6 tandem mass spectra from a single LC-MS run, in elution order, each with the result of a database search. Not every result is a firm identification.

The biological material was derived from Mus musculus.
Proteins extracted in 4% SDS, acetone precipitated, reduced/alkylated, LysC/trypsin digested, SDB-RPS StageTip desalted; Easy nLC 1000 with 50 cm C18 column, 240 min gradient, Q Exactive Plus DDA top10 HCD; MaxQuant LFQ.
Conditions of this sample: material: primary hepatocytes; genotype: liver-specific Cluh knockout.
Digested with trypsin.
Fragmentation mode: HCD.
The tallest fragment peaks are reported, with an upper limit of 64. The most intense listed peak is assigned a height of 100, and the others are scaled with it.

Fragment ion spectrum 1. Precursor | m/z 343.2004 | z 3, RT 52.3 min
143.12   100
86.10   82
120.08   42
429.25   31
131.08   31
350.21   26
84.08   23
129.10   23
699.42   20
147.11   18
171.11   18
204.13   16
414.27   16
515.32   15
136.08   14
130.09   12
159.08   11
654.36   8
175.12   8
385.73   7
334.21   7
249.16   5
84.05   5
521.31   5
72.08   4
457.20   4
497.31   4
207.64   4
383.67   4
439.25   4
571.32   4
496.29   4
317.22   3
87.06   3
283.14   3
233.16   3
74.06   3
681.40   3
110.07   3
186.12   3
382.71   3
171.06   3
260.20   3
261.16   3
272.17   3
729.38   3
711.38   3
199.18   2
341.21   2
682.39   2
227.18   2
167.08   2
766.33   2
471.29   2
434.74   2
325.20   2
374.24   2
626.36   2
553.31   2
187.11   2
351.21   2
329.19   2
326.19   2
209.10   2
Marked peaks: y1 +K at 147.11, y1²⁺ at 74.06, y2 +G at 204.13, y6 at 699.42, y6²⁺ at 350.21, y7²⁺ +A at 385.73, y8²⁺ +S at 429.25, b2 +GL at 171.11, y1-H2O at 129.10, y1-NH3 at 130.09, y2-H2O at 186.12, y2-NH3 at 187.11, y6-H2O at 681.40, y6-NH3 at 682.39, y6-H2O²⁺ at 341.21, a2 at 143.12, int(SA-CO) at 131.08, int(SA) at 159.08, int(APR) at 325.20, int(PRIE) at 496.29, int(PRIEG) at 553.31, immonium E-H2O at 84.05, immonium K-NH3 at 84.08, immonium L/I at 86.10
First choice: GLSAPRIEGK (almost certain)
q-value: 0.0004
Stretches of unproven order: G1-L2, P5-E8

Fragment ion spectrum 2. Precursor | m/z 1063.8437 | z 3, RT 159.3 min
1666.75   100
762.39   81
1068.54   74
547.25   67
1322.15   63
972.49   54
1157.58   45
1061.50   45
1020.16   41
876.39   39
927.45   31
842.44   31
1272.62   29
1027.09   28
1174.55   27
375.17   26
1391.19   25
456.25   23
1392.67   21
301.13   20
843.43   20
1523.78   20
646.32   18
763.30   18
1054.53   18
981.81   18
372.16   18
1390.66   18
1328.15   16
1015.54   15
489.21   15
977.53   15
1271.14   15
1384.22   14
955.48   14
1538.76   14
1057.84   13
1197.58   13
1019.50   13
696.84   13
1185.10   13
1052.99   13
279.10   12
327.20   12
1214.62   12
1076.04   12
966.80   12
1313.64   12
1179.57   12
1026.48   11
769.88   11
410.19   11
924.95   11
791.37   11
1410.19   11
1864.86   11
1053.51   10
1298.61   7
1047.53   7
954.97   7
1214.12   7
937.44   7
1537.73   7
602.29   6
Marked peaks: y3 +YDI at 410.19, y4 +H at 547.25, y5 +V at 646.32, y7 +PV at 842.44, y9 +PE at 1068.54, y10 +E at 1197.58, y13 +PTK at 1523.78, y13²⁺ at 762.39, y17²⁺ at 954.97, y18²⁺ +E at 1019.50, y19²⁺ +L at 1076.04, y20²⁺ +Y at 1157.58, y21²⁺ +L at 1214.12, y22²⁺ +N at 1271.14, y23²⁺ +N at 1328.15, y25³⁺ +PY at 972.49, b3 +[-17.0265]-QYP at 372.16, b6 +YNN at 763.30, b7 +L at 876.39, b14 at 1666.75, b16 +PT at 1864.86, b18²⁺ +KE at 1061.50, b20²⁺ +PE at 1174.55, b22²⁺ +PV at 1272.62, b23²⁺ +V at 1322.15, b24²⁺ +H at 1390.66, y10-H2O at 1179.57, b18-NH3²⁺ at 1052.99, b23-NH3²⁺ at 1313.64, precursor-H2O³⁺ at 1057.84, int(YD) at 279.10, int(HY) at 301.13, int(PTK) at 327.20, int(PYN) at 375.17, int(PTKE) at 456.25, int(PYNN) at 489.21, int(PYNNL) at 602.29, y17²⁺ iso1 at 955.48, y21²⁺ iso1 at 1214.62
First choice: [-17.0265]-QYPYNNLYLERGGDPTKEPEPVVHYDI (almost certain)
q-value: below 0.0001
Stretches of unproven order: Q1-Y2, R11-D14, P15-T16, P19-E20, P21-V22, Y25-I27

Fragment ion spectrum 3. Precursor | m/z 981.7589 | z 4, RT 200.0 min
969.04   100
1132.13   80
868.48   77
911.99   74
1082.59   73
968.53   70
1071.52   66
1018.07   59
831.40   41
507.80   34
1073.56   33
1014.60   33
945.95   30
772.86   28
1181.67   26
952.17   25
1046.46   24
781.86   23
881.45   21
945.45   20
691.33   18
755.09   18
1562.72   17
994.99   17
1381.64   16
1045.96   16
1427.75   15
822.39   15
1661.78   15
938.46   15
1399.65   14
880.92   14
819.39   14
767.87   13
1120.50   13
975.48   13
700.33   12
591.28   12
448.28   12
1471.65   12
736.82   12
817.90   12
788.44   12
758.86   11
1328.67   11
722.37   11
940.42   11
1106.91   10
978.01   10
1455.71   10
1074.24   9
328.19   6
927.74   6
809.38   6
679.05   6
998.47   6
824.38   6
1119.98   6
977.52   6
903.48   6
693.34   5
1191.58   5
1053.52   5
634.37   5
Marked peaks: y4 at 448.28, y9 at 1014.60, y9²⁺ at 507.80, y15²⁺ at 868.48, y16²⁺ +S at 911.99, y17²⁺ +I at 968.53, y18²⁺ +V at 1018.07, y18³⁺ at 679.05, y19²⁺ +E at 1082.59, y20²⁺ +V at 1132.13, y20³⁺ at 755.09, y21²⁺ +V at 1181.67, y29³⁺ at 1073.56, y34⁴⁺ at 927.74, b10 at 1071.52, b14 at 1399.65, b14²⁺ at 700.33, b15 +Y at 1562.72, b15²⁺ at 781.86, b16 +V at 1661.78, b16²⁺ at 831.40, b17²⁺ +V at 880.92, b18²⁺ +E at 945.45, b19²⁺ +V at 994.99, b27²⁺ at 1455.71, y16-NH3²⁺ at 903.48, b9-H2O at 940.42, b14-H2O at 1381.64, b14-H2O²⁺ at 691.33, b15-H2O²⁺ at 772.86, b16-H2O²⁺ at 822.39, int(VVE) at 328.19, int(PSGSYV) at 591.28, b18²⁺ iso1 at 945.95, y17²⁺ iso1 at 969.04
First choice: TDGSFVVHDIPSGSYVVEVISPAYKFDPVRVDITSK (highly likely)
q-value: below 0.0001
Stretches of unproven order: T1-D2, G3-V7, H8-I10, P11-S14, P22-D27, P28-D32, I33-K36

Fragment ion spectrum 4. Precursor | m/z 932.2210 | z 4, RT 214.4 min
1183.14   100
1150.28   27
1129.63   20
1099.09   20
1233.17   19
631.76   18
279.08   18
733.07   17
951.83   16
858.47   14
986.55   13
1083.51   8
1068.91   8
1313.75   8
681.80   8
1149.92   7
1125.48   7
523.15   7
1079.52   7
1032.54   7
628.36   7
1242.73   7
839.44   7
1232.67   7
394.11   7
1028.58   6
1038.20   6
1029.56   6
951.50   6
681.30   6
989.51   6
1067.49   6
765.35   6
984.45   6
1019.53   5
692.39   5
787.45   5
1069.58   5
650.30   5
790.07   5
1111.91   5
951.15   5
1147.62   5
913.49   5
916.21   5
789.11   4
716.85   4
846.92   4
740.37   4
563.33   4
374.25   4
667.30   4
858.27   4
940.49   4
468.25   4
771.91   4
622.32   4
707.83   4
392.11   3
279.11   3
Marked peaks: y3 +RAK at 374.25, y7 at 787.45, y8 +A at 858.47, y10 +GL at 1028.58, y11 +T at 1129.63, y12 +I at 1242.73, y13 +A at 1313.75, y21²⁺ at 1099.09, y21³⁺ at 733.07, y23²⁺ +PA at 1183.14, y24²⁺ +V at 1232.67, y32³⁺ at 1149.92, b2 +M[+15.9949]M at 279.08, b3 +D at 394.11, b4 +E at 523.15, b9 at 1125.48, b10²⁺ +H at 631.76, b11²⁺ +V at 681.30, b13²⁺ +PA at 765.35, b11²⁺ iso1 at 681.80, y24²⁺ iso1 at 1233.17
First choice: M[+15.9949]MDEFEVNIHVPAPELQSDTIAITGLAANLDRAK (about even); else MM[+15.9949]DEFEVNIHVPAPELQSDTIAITGLAANLDRAK (about even)

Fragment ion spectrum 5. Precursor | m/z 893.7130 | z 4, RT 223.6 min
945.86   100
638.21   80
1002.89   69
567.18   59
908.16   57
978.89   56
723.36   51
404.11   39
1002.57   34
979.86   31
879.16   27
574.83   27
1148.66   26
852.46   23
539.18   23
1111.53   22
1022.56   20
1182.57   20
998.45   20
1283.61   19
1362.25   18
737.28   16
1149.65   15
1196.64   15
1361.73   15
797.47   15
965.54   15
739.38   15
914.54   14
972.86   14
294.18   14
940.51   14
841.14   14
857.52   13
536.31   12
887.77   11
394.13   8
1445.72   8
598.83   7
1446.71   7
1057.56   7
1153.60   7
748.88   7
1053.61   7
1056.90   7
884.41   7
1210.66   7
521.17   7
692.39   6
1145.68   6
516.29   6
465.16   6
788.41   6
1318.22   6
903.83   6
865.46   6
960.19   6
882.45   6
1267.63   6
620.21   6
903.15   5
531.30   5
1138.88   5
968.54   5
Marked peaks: y8 at 857.52, y9 +G at 914.54, y11 +PH at 1148.66, y11²⁺ at 574.83, y17²⁺ at 968.54, y19²⁺ +AV at 1053.61, y21²⁺ +LA at 1145.68, y24²⁺ +DTE at 1318.22, y24³⁺ at 879.16, y25²⁺ +S at 1361.73, y25³⁺ at 908.16, y26³⁺ +L at 945.86, y27³⁺ +V at 978.89, y28³⁺ +A at 1002.57, y29³⁺ +Y at 1056.90, b3 +[+42.0106]-MDD at 404.11, b4 +Y at 567.18, b5 +A at 638.21, b6 +V at 737.28, y5-NH3 at 531.30, b5-H2O at 620.21, a4 at 539.18, int(DDY) at 394.13, int(DDYA) at 465.16
First choice: [+42.0106]-MDDYAVLSDTELAAVLRQYNIPHGPIVGSTRK (highly likely)
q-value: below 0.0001
Stretches of unproven order: M1-D3, D9-E11, L12-A13, A14-V15, L16-I21, P22-H23, P25-K32

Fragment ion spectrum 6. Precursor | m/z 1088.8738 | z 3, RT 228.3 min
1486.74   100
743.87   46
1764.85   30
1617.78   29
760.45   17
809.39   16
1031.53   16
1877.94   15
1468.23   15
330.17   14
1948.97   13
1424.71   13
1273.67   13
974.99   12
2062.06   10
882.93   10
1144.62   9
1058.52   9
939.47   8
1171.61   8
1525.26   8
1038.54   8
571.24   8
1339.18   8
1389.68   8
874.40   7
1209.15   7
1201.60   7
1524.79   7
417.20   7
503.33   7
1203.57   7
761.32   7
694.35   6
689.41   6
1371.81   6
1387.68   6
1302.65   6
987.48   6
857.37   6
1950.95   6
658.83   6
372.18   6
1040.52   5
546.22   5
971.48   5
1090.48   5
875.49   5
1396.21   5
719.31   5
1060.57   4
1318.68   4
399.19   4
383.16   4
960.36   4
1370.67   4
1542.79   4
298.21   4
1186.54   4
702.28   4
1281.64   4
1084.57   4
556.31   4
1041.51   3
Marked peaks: y4 at 503.33, y5 +W at 689.41, y6 +A at 760.45, y8 +YD at 1038.54, y9 +Y at 1201.60, y10 +T at 1302.65, y11 +S at 1389.68, y12 +P at 1486.74, y12²⁺ at 743.87, y13 +M at 1617.78, y13²⁺ at 809.39, y14 +F at 1764.85, y14²⁺ at 882.93, y15 +L at 1877.94, y15²⁺ at 939.47, y16 +A at 1948.97, y16²⁺ at 974.99, y17 +L at 2062.06, y17²⁺ at 1031.53, y19²⁺ +LI at 1144.62, y20²⁺ +E at 1209.15, y21²⁺ +E at 1273.67, y22²⁺ +M at 1339.18, y23²⁺ +N at 1396.21, y24²⁺ +G at 1424.71, y25²⁺ +S at 1468.23, b3 +SEL at 330.17, b4 +S at 417.20, b7 +GNM at 719.31, b10 +EEL at 1090.48, b11 +I at 1203.57, b13 +LA at 1387.68, b4-H2O at 399.19, b6-NH3 at 571.24, b7-NH3 at 702.28, b9-NH3 at 960.36, b11-NH3 at 1186.54, b13-NH3 at 1370.67, int(ILA) at 298.21
First choice: SELSGNMEELILALFMPSTYYDAWSLRK (almost certain)
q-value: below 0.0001
Stretches of unproven order: S1-L3, Y21-D22, S25-K28